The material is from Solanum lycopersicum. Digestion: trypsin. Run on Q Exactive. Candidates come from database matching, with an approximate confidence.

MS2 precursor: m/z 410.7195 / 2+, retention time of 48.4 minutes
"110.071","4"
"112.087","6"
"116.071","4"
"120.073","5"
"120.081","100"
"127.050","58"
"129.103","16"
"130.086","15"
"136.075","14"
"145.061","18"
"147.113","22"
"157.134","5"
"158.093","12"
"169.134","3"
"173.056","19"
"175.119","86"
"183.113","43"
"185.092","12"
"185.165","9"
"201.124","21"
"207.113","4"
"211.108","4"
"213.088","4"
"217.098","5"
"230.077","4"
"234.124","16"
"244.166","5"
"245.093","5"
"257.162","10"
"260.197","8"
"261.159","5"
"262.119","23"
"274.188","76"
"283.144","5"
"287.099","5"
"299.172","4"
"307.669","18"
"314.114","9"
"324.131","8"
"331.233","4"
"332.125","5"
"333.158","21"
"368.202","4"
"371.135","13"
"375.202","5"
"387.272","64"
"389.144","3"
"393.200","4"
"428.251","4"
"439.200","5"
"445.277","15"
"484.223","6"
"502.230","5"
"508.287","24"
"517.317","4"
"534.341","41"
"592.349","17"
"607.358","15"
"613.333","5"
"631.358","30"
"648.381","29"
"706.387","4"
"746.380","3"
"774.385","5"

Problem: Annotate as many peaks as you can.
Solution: 112.087 (immonium R-NH3), 120.081 (immonium F), 145.061 (a2), 158.093 (y1-NH3), 173.056 (b2), 175.119 (y1), 230.077 (internal-DN), 234.124 (internal-NF-CO), 257.162 (y2-NH3), 261.159 (internal-FL), 262.119 (internal-NF), 274.188 (y2), 287.099 (b3), 375.202 (internal-NFL), 387.272 (y3), 517.317 (y4-NH3), 534.341 (y4), 631.358 (y5-NH3), 648.381 (y5), 746.380 (y6-NH3)

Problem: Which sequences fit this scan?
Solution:
1. GDNFLVR (99%)

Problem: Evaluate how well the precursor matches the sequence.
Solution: We calculate m/z 410.7192, so the error is +0.7 ppm.

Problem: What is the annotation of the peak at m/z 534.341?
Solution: m/z: 534.341 | Ion: y4 | Description: the last 4 residues (FLVR), charge 1+